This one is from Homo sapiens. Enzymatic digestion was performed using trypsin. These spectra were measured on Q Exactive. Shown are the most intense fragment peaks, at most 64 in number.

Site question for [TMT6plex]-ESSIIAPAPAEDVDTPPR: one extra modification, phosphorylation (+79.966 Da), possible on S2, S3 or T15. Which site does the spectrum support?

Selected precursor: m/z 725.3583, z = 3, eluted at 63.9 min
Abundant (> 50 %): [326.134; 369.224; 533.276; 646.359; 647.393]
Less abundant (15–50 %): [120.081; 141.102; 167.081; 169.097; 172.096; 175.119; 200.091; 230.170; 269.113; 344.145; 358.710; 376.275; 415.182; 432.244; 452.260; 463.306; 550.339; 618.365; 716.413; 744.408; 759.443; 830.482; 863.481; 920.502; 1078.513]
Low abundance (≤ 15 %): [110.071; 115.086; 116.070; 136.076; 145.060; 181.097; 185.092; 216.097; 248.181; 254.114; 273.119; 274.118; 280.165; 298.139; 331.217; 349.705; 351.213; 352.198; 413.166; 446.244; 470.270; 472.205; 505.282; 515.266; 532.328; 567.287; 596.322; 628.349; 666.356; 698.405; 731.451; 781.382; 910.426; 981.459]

The residue carrying it is T15: [TMT6plex]-ESSIIAPAPAEDVDT[Phospho]PPR. T15 accounts for b(3) at 533.276, b(4) at 646.359 and b(5) at 759.443, which S3 cannot do. T15 accounts for b(3) at 533.276, b(4) at 646.359 and b(5) at 759.443, which S2 cannot do.

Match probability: 99%
Assignments:
* 646.359 = b(4)
* 369.224 = y(3)
* 533.276 = b(3)
* 326.134 = int(EDV-H2O)
* 759.443 = b(5)
* 230.170 = whole tag
* 618.365 = a(4)
* 175.119 = y(1)
* 830.482 = b(6)
* 415.182 = int(AEDV)
* 1078.513 = y(10)-H3PO4
* 344.145 = int(EDV)
* 452.260 = y(4)-H3PO4
* 666.356 = y(6)-H3PO4
* 628.349 = b(4)-H2O
* 413.166 = int(PAED)
* 567.287 = y(5)-H3PO4
* 298.139 = int(PAE)
* 446.244 = b(2)
* 515.266 = b(3)-H2O
* 981.459 = y(9)-H3PO4
* 505.282 = a(3)
* 781.382 = y(7)-H3PO4
* 910.426 = y(8)-H3PO4
* 731.451 = a(5)
* 351.213 = y(3)-H2O
* 331.217 = a(1)
* 352.198 = y(3)-NH3